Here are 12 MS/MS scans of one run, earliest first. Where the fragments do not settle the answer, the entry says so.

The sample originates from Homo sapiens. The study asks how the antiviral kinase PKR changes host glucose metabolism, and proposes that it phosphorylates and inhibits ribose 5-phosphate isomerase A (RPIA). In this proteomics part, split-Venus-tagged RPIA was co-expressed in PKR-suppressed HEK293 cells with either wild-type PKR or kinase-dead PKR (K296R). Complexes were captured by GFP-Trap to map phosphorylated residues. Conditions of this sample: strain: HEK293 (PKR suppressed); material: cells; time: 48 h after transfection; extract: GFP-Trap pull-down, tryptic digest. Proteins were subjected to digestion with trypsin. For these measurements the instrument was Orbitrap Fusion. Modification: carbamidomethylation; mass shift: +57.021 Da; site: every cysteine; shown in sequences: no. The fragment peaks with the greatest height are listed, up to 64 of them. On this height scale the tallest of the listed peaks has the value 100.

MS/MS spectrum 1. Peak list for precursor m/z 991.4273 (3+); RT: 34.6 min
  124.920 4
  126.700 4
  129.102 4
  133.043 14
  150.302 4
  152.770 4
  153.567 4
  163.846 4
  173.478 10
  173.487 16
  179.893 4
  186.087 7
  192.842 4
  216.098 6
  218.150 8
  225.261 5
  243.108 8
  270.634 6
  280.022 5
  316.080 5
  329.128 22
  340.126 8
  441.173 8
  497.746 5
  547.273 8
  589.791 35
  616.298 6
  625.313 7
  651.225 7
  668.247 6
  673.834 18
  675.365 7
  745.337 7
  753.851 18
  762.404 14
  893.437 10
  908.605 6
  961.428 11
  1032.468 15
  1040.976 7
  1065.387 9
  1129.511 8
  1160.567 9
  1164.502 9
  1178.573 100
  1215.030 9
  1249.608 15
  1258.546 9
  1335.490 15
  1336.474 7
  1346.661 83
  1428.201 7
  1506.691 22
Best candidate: GGAGNTSTSCGDSNSICPAPSTMSKAEEAK (0.90)
Molecular formula: C115H190N36O50S3
Fragment matches: 129.102 is y1-H2O, 133.043 is C(cam) immonium, 186.087 is b3, 216.098 is internal NT, 218.150 is y2, 243.108 is b4, 329.128 is internal CPA, 340.126 is b5-NH3, 441.173 is b6-NH3, 497.746 is y9^2+, 547.273 is y5, 589.791 is y11^2+, 616.298 is y12-H2O^2+, 625.313 is y12^2+, 673.834 is y13^2+, 675.365 is y6, 745.337 is y14-NH3^2+, 753.851 is y14^2+, 762.404 is y7, 893.437 is y8, 1065.387 is b12, 1160.567 is y11-H2O, 1178.573 is y11, 1249.608 is y12, 1335.490 is b15-H2O, 1336.474 is b15-NH3, 1346.661 is y13, 1506.691 is y14

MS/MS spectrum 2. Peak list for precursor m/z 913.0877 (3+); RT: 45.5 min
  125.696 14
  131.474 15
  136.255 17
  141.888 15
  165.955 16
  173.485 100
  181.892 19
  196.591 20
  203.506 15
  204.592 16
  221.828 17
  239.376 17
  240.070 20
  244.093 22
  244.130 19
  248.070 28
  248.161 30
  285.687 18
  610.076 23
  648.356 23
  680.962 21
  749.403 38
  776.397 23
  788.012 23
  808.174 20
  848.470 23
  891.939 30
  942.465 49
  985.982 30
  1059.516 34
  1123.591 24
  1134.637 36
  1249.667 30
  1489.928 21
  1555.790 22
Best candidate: SCSGVEFSTSGSSNTDTGKVTGTLETK (0.90)
Molecular formula: C110H181N31O48S
Fragment matches: 244.130 is internal SGV, 248.070 is b2, 248.161 is y2, 648.356 is y6, 749.403 is y7, 776.397 is y15^2+, 848.470 is y8, 891.939 is y18^2+, 942.465 is y19^2+, 985.982 is y20^2+, 1059.516 is y21^2+, 1134.637 is y11, 1249.667 is y12

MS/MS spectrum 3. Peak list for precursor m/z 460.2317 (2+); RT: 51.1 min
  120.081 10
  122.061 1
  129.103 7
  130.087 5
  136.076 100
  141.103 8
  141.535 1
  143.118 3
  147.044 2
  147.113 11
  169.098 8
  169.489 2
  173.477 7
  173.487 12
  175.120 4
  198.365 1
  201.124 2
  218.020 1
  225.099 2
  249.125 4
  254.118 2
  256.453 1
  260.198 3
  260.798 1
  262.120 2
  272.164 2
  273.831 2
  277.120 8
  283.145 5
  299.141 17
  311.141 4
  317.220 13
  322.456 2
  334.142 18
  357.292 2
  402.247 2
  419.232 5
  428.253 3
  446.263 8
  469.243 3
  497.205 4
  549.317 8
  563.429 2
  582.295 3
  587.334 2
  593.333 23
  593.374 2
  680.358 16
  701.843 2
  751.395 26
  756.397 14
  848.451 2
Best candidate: YYFEGIK (0.99)
Molecular formula: C46H62N8O12
Fragment matches: 120.081 is F immonium, 129.103 is y1-H2O, 130.087 is y1-NH3, 136.076 is Y immonium, 147.113 is y1, 249.125 is internal FE-CO, 260.198 is y2, 277.120 is internal FE, 283.145 is internal YF-CO, 299.141 is a2, 311.141 is internal YF, 317.220 is y3, 334.142 is internal FEG, 428.253 is y4-H2O, 446.263 is y4, 497.205 is internal YFEG, 593.333 is y5, 756.397 is y6

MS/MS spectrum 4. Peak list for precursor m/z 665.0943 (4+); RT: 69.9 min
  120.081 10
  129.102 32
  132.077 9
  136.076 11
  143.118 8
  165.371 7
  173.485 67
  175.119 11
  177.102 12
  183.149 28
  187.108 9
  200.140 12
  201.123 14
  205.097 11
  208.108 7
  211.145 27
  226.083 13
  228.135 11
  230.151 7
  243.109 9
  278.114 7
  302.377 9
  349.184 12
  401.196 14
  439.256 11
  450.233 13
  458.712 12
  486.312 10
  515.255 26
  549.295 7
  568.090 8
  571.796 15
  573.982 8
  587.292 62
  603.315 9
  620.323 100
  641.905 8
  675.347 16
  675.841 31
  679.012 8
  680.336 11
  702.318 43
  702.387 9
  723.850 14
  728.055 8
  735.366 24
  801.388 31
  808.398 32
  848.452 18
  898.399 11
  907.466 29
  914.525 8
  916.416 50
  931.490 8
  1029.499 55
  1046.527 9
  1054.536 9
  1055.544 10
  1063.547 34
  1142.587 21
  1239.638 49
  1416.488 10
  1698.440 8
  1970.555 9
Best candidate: TKYNLDLTNLNQPLLDVDHTSSR (0.98)
Molecular formula: C114H185N33O40
Fragment matches: 136.076 is Y immonium, 175.119 is y1, 183.149 is internal PL-CO, 200.140 is internal NL-CO, 211.145 is internal PL, 228.135 is internal NL, 230.151 is b2, 243.109 is internal NQ, 278.114 is internal YN, 349.184 is y3, 401.196 is y7^2+, 439.256 is internal PLLD, 450.233 is y4, 458.712 is y8^2+, 515.255 is y9^2+, 571.796 is y10^2+, 587.292 is y5, 603.315 is b5-NH3, 620.323 is y11^2+, 675.347 is y12-H2O^2+, 675.841 is y12-NH3^2+, 702.318 is y6, 735.366 is b6, 801.388 is y7, 848.452 is b7, 898.399 is y8-H2O, 916.416 is y8, 931.490 is b8-H2O, 1029.499 is y9, 1046.527 is b9-NH3, 1063.547 is b9, 1142.587 is y10, 1239.638 is y11

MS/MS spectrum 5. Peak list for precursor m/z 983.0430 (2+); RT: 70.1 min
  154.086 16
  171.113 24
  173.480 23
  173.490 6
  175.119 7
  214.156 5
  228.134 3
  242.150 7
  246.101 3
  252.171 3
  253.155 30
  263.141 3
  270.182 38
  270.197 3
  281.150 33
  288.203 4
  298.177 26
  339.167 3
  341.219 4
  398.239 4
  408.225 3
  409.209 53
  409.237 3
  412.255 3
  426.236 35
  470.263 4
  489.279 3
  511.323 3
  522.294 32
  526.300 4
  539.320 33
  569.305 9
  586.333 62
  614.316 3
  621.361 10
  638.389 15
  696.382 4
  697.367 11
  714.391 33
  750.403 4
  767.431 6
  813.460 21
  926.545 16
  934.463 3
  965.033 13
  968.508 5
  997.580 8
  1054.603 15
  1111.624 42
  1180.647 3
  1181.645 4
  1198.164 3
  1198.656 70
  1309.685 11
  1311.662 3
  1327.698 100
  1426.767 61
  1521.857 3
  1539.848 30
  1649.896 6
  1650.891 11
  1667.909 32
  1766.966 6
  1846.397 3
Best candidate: SNRVVRTLQNTPSLHSR (0.90)
Molecular formula: C81H141N31O26
Fragment matches: 175.119 is y1, 696.382 is y6, 813.460 is b7, 926.545 is b8, 1054.603 is b9

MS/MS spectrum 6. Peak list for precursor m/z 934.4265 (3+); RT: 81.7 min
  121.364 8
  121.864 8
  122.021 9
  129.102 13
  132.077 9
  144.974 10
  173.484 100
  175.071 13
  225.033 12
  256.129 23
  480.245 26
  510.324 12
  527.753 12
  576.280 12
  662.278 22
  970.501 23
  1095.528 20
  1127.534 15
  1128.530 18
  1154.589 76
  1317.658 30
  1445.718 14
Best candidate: SSVNCPFSSQDM(ox)KYPSPFFVFGEK (0.90)
Molecular formula: C127H181N29O39S2
Fragment matches: 129.102 is y1-H2O, 175.071 is b2, 256.129 is b3-H2O, 480.245 is y4, 576.280 is internal PSPFF, 662.278 is internal PFSSQD, 970.501 is y8, 1095.528 is y19-CH4SO^2+, 1127.534 is y19^2+, 1154.589 is y10, 1317.658 is y11

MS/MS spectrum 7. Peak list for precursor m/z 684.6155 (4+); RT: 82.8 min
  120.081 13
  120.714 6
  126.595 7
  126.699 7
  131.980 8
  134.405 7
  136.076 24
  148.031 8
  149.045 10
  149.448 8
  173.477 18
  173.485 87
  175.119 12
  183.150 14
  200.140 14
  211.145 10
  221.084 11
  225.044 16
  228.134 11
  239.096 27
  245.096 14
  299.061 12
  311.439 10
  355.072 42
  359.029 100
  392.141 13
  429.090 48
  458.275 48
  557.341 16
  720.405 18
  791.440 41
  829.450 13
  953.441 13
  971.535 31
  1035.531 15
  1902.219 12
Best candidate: NLGDQWHKGIPIEVIPM(ox)AYVPVSR (0.90)
Molecular formula: C125H195N33O34S
Fragment matches: 136.076 is Y immonium, 175.119 is y1, 200.140 is a2, 228.134 is b2, 458.275 is y4, 557.341 is y5, 720.405 is y6, 791.440 is y7, 971.535 is y9-CH4SO, 1035.531 is y9

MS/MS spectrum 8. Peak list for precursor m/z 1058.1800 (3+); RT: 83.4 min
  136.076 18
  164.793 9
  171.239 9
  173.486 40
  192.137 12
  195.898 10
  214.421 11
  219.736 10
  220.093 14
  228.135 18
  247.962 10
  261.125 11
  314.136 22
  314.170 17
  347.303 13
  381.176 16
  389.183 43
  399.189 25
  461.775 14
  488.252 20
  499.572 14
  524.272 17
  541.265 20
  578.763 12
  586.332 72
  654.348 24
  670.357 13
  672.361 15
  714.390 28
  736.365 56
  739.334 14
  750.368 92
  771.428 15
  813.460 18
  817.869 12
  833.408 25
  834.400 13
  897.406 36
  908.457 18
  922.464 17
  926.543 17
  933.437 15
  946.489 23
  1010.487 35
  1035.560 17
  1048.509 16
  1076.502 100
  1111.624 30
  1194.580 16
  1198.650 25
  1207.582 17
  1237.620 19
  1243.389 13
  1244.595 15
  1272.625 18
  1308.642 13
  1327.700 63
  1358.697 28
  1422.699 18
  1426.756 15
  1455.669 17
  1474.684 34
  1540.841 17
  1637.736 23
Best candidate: VVLHDGDPNEPVSDYINANIIM(ox)PEFETK (0.90)
Molecular formula: C140H214N34O48S
Fragment matches: 136.076 is Y immonium, 399.189 is internal PVSD, 488.252 is internal NIIM(ox), 524.272 is y4, 578.763 is b11-NH3^2+, 736.365 is b7, 750.368 is y6, 833.408 is b8, 897.406 is y7, 946.489 is y8-CH4SO, 1010.487 is y8, 1048.509 is a10, 1076.502 is b10, 1237.620 is y10, 1272.625 is b12, 1308.642 is y11, 1358.697 is y12-CH4SO, 1422.699 is y12, 1474.684 is b14, 1637.736 is b15

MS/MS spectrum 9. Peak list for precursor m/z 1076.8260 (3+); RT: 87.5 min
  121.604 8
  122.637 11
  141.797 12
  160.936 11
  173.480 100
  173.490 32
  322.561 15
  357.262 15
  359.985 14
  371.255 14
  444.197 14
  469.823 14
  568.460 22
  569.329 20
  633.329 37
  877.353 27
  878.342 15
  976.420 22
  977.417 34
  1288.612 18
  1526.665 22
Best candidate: HGFESGDFVSFSEVQGMVELNGNQPM(ox)EIK (0.60)
Fragment matches: 569.329 is y5-CH4SO, 633.329 is y5, 877.353 is b8, 976.420 is b9, 1288.612 is y11

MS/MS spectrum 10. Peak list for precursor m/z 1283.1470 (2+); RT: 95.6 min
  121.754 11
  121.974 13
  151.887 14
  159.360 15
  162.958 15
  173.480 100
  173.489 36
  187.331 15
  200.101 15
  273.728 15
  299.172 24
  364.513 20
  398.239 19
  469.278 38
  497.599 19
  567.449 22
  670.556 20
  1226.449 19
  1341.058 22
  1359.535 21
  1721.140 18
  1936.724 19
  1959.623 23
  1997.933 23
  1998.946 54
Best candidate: AGAVVAVPTDTLYGLACAASCSAALR (0.60)
Fragment matches: 200.101 is b3, 299.172 is b4, 398.239 is b5, 469.278 is b6, 1997.933 is y19, 1998.946 is y19 isotope

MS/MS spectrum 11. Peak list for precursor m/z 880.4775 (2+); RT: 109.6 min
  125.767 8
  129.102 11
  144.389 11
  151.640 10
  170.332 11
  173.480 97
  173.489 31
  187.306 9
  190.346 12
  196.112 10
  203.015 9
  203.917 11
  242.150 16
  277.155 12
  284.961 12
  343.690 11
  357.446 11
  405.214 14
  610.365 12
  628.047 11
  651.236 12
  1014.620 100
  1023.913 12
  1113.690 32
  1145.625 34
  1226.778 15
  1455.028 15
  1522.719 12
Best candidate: LYQPLPGSAQSSSRLR (0.60)
Fragment matches: 277.155 is b2, 405.214 is b3, 1145.625 is y11

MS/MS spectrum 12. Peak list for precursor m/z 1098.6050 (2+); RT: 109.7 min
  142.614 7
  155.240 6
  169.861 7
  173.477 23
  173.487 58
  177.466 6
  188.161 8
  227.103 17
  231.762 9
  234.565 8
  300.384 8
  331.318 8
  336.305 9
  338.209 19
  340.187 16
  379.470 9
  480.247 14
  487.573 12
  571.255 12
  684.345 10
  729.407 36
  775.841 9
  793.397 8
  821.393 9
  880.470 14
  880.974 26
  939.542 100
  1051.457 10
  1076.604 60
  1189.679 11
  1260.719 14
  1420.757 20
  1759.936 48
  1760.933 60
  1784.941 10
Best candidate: (pyro)-QILVPELCAIHPIPASLWR (0.90)
Molecular formula: C103H162N26O25S
Fragment matches: 227.103 is internal PE, 338.209 is b3, 340.187 is internal PEL, 571.255 is internal PELCA, 684.345 is internal PELCAI, 729.407 is y6, 880.470 is y15^2+, 880.974 is y15^2+ isotope, 939.542 is y8, 1076.604 is y9, 1189.679 is y10, 1260.719 is y11, 1420.757 is y12, 1759.936 is y15, 1760.933 is y15 isotope